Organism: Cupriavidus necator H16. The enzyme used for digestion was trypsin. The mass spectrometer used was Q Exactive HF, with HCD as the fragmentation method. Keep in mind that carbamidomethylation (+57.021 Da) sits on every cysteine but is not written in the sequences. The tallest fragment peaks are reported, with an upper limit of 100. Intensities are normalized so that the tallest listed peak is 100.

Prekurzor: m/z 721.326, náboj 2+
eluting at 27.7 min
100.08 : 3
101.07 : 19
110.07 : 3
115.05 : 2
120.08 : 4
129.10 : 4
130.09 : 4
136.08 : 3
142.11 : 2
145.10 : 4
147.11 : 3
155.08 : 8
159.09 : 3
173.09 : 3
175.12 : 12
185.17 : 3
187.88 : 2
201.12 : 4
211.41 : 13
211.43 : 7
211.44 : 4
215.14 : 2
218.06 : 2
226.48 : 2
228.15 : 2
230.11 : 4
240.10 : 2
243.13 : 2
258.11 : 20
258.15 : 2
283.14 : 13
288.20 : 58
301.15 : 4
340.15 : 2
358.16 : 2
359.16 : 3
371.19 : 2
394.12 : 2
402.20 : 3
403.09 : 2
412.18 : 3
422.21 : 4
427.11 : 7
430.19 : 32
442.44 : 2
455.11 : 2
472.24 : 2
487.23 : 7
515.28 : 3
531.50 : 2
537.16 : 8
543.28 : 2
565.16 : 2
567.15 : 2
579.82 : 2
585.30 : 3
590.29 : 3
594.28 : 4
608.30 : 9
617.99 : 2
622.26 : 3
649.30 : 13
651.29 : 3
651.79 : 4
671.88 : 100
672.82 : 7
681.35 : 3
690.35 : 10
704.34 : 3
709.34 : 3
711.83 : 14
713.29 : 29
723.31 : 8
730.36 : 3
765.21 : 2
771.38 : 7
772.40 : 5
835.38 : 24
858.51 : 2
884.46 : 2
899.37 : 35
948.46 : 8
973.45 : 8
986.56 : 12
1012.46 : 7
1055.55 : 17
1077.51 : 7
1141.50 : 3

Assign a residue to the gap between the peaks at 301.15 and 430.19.
It works out to 129.04, which fits glutamate (E) (residue mass 129.04).

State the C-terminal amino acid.
Lysine, written K.

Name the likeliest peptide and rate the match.
1. ATQEIWGSM[Oxidation]M[Oxidation]QK - 0.99

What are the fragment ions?
101.07 [imm. Q] | 129.10 [y1-H2O] | 130.09 [y1-NH3] | 145.10 [a2] | 147.11 [y1] | 155.08 [b2-H2O] | 159.09 [imm. W] | 173.09 [b2] | 258.15 [y2-NH3] | 283.14 [b3-H2O] | 301.15 [b3] | 359.16 [internal-TQE] | 371.19 [internal-QEI] | 402.20 [a4] | 412.18 [b4-H2O] | 422.21 [y3] | 430.19 [b4] | 472.24 [internal-TQEI] | 515.28 [a5] | 543.28 [b5] | 649.30 [y6-CH4SO] | 713.29 [y6] | 835.38 [y7-CH4SO] | 899.37 [y7] | 948.46 [y8-CH4SO] | 1012.46 [y8] | 1077.51 [y9-CH4SO] | 1141.50 [y9]

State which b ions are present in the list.
b2, b3, b4 and b5.